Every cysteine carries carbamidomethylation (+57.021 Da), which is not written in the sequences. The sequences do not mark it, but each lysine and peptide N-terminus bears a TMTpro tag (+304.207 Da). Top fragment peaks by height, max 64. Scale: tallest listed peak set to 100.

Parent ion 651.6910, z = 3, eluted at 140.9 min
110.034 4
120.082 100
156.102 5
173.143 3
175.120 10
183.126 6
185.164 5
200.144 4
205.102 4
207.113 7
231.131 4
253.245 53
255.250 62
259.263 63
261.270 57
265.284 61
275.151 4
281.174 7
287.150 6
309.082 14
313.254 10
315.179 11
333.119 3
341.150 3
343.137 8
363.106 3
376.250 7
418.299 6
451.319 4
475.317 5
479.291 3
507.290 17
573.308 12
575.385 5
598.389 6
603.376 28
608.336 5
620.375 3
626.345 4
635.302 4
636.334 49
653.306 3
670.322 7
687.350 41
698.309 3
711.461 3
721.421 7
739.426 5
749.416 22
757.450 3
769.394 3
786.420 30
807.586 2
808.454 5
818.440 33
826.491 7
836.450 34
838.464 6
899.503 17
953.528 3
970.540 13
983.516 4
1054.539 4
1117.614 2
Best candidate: AMELSFALVNGNNIR (99%)
PTMs: only the fixed ones
Elemental formula: C79[13C]7H142N22[15N]2O25S
Theoretical neutral mass: 1952.0474 Da
Mass error: +1.9 ppm
Bond coverage: 11 of 14
Protein: AP-1 complex subunit gamma (Ap1g1, A0A8C2MXJ3)
Organism: Cricetulus griseus
Observed mass: 1952.051 Da
Residues the ladder does not order: G11-I14
Fragment matches: y1 175.120 | y5 573.308 | y6 687.350 | y7 786.420 | y8 899.503 | y9 970.540 | y10 1117.614 | b1 376.250 | b2 507.290 | b3 636.334 | b4 749.416 | b5 836.450 | b6 983.516 | y6-NH3 670.322 | y7-NH3 769.394 | b5-H2O 818.440 | a2 479.291 | a3 608.336 | a4 721.421 | a5 808.454 | imm F 120.082

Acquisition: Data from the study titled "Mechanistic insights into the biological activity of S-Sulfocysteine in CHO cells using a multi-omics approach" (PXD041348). Sample organism: Cricetulus griseus. Experimental condition: run type: fraction series; strain: CHO-K1 GS; material: cells; extract: tryptic peptides, high pH reversed-phase fraction; fraction: fraction 4. Cleaved with trypsin. Instrument | timsTOF Pro.